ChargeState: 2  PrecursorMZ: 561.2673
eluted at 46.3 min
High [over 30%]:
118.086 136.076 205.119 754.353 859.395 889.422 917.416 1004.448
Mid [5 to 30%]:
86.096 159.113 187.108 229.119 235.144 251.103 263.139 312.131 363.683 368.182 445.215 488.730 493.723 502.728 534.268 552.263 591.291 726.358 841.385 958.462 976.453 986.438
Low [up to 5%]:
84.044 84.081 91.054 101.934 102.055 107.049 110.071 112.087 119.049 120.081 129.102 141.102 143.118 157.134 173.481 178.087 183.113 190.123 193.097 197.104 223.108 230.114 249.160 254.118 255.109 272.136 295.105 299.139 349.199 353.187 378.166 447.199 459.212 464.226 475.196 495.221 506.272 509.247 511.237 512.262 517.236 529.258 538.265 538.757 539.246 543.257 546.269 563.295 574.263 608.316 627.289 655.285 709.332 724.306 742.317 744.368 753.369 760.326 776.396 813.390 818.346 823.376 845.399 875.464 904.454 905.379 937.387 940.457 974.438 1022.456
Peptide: YVDRGYYSV (confidence 0.99)
Molecular formula: C52H72N12O16
Calculated mass: 1120.5189 Da
Mass error: +1.0 ppm
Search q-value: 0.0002
Identified fragments: y1 = 118.086; y2 = 205.119; y3 = 368.182; y6 = 744.368; y7 = 859.395; y8 = 958.462; b2 = 263.139; b3 = 378.166; b4 = 534.268; b5 = 591.291; b6 = 754.353; b7 = 917.416; b7++ = 459.212; b8 = 1004.448; b8++ = 502.728; y2-H2O = 187.108; y6-H2O = 726.358; y6-H2O++ = 363.683; y7-H2O = 841.385; y8-H2O = 940.457; b4-NH3 = 517.236; b5-NH3 = 574.263; b8-H2O = 986.438; b8-H2O++ = 493.723; a2 = 235.144; a4 = 506.272; a5 = 563.295; a7 = 889.422; a8 = 976.453; prec-H2O++ = 552.263; YS-CO internal = 223.108; YS internal = 251.103; DR internal = 272.136; R-NH3 immonium = 112.087; Y immonium = 136.076

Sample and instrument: The analysed material came from Homo sapiens. Recorded for this sample: run type: fraction series; strain: SK-N-MC expressing HLA-A*02:01; material: cells; health: Ewing sarcoma; treatment: interferon gamma; dose: 100 IU/mL; time: 24 h; extract: HLA class I peptides (bb7.2 immunoprecipitation); fraction: 5. The experiment did not involve protease digestion of the sample. Spectra were acquired by HCD fragmentation; the instrument was Orbitrap Fusion.